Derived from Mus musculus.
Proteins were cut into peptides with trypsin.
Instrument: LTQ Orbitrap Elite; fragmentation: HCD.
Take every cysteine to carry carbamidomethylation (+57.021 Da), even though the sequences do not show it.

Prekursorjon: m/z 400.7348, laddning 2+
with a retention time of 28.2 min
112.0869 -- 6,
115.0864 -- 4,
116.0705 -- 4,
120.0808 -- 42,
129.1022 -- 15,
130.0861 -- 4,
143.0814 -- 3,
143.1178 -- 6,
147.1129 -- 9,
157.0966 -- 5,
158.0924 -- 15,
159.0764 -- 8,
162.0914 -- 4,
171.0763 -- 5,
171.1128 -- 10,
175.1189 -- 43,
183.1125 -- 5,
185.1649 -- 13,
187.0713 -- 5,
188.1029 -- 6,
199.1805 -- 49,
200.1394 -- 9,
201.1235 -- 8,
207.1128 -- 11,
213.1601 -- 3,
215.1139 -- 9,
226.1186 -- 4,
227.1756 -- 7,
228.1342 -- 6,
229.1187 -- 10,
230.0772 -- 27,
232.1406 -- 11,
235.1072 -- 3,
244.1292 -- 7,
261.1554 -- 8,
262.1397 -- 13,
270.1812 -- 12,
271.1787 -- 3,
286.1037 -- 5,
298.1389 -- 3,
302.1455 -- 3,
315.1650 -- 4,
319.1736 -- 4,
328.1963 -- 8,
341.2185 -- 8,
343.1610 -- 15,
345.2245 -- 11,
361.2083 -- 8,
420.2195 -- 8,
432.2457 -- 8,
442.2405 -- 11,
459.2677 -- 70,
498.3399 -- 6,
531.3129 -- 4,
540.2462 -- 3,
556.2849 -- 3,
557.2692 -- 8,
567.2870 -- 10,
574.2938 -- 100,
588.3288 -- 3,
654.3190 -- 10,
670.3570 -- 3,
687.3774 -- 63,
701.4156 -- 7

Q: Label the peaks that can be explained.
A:
175.1189: y1 +R
232.1406: y2 +G
345.2245: y3 +L
459.2677: y4 +N
574.2938: y5 +D
687.3774: y6 +L
227.1756: b2 +IL
158.0924: y1-NH3
215.1139: y2-NH3
328.1963: y3-NH3
442.2405: y4-NH3
556.2849: y5-H2O
557.2692: y5-NH3
670.3570: y6-NH3
199.1805: a2
143.1178: internal LG-CO
171.1128: internal LG
200.1394: internal NL-CO
201.1235: internal LD-CO
228.1342: internal NL
229.1187: internal LD
230.0772: internal DN
343.1610: internal LDN
112.0869: R-NH3 immonium

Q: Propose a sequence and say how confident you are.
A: ILDNLGR
ID confidence: secure
Likely interfering peptide: VGLVAVDK (2+, m/z 400.75): y1 147.1129, b2 157.0966, y2 262.1397, b3 270.1812, y3 361.2083, y4 432.2457, y5 531.3129, y7 701.4156